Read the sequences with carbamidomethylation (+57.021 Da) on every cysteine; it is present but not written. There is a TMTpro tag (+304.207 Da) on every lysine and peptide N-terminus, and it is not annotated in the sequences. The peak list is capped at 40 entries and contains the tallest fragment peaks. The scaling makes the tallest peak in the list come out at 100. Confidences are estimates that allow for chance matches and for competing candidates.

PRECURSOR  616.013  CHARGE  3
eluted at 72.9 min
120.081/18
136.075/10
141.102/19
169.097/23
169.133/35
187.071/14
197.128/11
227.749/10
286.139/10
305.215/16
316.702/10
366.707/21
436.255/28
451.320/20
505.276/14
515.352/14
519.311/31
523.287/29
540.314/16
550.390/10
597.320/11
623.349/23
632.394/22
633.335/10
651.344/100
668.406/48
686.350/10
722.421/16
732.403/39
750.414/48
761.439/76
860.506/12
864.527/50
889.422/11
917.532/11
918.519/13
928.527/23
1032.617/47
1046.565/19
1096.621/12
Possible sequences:
1. MSQVPAPVPLM[Oxidation]SLR 0.90
Mods: oxidation on M11 | Elemental formula: C75[13C]7H141N19[15N]2O22S2 | Monoisotopic mass: 1845.0177 Da | Matched intensity: 55% | Bonds covered: 6 of 13 | Species: Homo sapiens | Neutral mass: 1845.017 Da
Fragment ions:
120.081/18 = ?
136.075/10 = ?
141.102/19 = ?
169.097/23 = ?
169.133/35 = ?
187.071/14 = ?
197.128/11 = ?
227.749/10 = ?
286.139/10 = ?
305.215/16 = intact tag
316.702/10 = ?
366.707/21 = y6++
436.255/28 = b1
451.320/20 = ?
505.276/14 = b2-H2O
515.352/14 = ?
519.311/31 = ?
523.287/29 = b2
540.314/16 = ?
550.390/10 = ?
597.320/11 = ?
623.349/23 = a3
632.394/22 = ?
633.335/10 = b3-H2O
651.344/100 = b3
668.406/48 = y6-CH4SO
686.350/10 = ?
722.421/16 = a4
732.403/39 = y6
750.414/48 = b4
761.439/76 = ?
860.506/12 = ?
864.527/50 = y8-CH4SO
889.422/11 = ?
917.532/11 = ?
918.519/13 = ?
928.527/23 = y8
1032.617/47 = y10-CH4SO
1046.565/19 = ?
1096.621/12 = y10

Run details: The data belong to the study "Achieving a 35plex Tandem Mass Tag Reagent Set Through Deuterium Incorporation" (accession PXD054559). Sample from Homo sapiens. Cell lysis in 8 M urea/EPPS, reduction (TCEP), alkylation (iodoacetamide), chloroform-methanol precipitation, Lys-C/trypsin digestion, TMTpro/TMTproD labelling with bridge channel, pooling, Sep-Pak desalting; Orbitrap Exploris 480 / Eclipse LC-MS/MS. The sample: material: cells. Protease: trypsin. Peptides were fragmented with HCD.